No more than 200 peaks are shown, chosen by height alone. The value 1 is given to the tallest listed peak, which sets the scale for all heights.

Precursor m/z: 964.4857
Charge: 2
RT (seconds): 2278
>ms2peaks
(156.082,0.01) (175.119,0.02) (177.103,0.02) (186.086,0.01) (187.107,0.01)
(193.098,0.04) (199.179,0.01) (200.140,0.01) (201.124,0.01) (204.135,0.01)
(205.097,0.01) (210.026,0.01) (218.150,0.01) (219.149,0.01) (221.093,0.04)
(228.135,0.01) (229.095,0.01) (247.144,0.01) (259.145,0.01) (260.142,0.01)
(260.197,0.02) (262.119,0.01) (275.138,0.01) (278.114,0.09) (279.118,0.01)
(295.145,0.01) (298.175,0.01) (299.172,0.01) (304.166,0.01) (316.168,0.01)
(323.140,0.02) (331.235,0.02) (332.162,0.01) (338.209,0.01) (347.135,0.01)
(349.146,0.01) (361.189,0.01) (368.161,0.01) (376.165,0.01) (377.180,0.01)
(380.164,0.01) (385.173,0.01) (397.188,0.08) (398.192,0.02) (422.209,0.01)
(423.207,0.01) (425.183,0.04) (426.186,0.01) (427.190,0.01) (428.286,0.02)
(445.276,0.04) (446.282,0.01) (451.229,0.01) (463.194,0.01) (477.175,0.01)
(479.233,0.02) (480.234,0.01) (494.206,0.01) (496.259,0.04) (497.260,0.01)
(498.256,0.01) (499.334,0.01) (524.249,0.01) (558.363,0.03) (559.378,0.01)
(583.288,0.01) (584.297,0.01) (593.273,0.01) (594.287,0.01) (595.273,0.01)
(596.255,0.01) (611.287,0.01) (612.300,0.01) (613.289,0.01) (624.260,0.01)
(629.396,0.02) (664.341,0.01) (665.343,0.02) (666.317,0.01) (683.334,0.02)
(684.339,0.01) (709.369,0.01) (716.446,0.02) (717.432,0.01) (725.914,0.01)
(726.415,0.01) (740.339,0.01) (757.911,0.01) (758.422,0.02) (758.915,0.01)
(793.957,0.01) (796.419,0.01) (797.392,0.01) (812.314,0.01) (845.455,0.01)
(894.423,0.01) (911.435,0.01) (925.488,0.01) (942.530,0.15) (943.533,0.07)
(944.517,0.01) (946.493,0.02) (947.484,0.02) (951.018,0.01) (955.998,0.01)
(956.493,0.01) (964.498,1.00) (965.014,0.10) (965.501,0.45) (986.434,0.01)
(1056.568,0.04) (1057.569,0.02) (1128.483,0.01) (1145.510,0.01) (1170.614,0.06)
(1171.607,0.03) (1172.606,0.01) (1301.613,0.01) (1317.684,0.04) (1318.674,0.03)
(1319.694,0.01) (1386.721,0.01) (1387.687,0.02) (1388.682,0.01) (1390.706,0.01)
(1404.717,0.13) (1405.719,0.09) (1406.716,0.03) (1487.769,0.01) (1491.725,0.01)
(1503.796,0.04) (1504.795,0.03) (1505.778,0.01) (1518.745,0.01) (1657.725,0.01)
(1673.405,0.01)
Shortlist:
- GYGFVSFNNPESALNAIK - confident
Theoretical neutral mass: 1926.9476 Da
Mass error: +4.8 ppm
Backbone bonds with an ion: 13 of 17
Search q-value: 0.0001
Neutral mass: 1926.957 Da
Matched peaks:
- y2, 260.197
- y3, 331.235
- y4, 445.276
- y5, 558.363
- y6, 629.396
- y9, 942.530
- y10, 1056.568
- y11, 1170.614
- y12, 1317.684
- y13, 1404.717
- y14, 1503.796
- b2, 221.093
- b3, 278.114
- b4, 425.183
- b5, 524.249
- b6, 611.287
- b9, 986.434
- y9-NH3, 925.488
- y13-H2O, 1386.721
- y13-NH3, 1387.687
- b6-H2O, 593.273
- b7-H2O, 740.339
- a2, 193.098
- a4, 397.188
- a5, 496.259
- a6, 583.288
- GF-CO internal, 177.103
- NA internal, 186.086
- VS internal, 187.107
- LN-CO internal, 200.140
- GF internal, 205.097
- FV-CO internal, 219.149
- LN internal, 228.135
- NN internal, 229.095
- FV internal, 247.144
- FN internal, 262.119
- ALN internal, 299.172
- GFV internal, 304.166
- YGF internal, 368.161
- FNN internal, 376.165
- PESA internal, 385.173
- SFNN internal, 463.194
- PESAL internal, 498.256
- PESALN internal, 612.300
- b3 M+1, 279.118
- a4 M+1, 398.192
- b4 M+1, 426.186
- y4 M+1, 446.282
- a5 M+1, 497.260
- y9 M+1, 943.533
- y10 M+1, 1057.569
- y13-NH3 M+1, 1388.682
- y13 M+1, 1405.719
- y13 M+2, 1406.716
- y14 M+1, 1504.795

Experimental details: The sample: organism: Plasmodium falciparum; strain: NF54; extract: streptavidin pull-down of biotinylated proteins; method: nanoLC-MS/MS Orbitrap Exploris 480 DDA positive mode. Proteins were subjected to digestion with trypsin. Fragmented using HCD.